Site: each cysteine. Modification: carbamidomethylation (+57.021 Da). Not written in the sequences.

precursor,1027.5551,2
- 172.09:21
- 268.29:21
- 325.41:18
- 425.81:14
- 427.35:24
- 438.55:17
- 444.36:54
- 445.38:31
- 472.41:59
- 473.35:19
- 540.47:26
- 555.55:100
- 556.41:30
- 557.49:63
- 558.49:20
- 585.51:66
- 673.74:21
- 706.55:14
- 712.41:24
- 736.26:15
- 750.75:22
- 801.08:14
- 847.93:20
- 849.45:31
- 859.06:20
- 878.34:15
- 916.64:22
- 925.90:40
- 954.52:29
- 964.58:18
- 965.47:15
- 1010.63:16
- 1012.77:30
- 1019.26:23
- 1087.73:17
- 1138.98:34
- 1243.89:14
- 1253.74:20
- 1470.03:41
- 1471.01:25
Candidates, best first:
  FGPGLISEDLPEMIPAVLR [0.90]
Modifications: none | Formula: C94H152N22O27S | Theoretical neutral mass: 2053.0918 Da | Error: +1.9 ppm | Backbone bonds with an ion: 6 of 18 | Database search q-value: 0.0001
Annotation:
444.36  a5+
472.41  b5+
473.35  b5+ isotope
555.55  y5+
556.41  y5+ isotope
557.49  a6+
585.51  b6+
916.64  b9+
925.90  y17++
1138.98  y10+
1253.74  y11+
1470.03  y13+
1471.01  y13+ isotope

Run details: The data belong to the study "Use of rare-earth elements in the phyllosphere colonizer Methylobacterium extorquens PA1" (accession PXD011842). This sample is of Methylorubrum extorquens PA1 origin. Recorded for this sample: strain: PA1; material: bacterial cells. The proteins were cleaved with trypsin. Data were collected with HCD fragmentation on Orbitrap Fusion. MS2 resolution: low (0.5 m/z tolerance).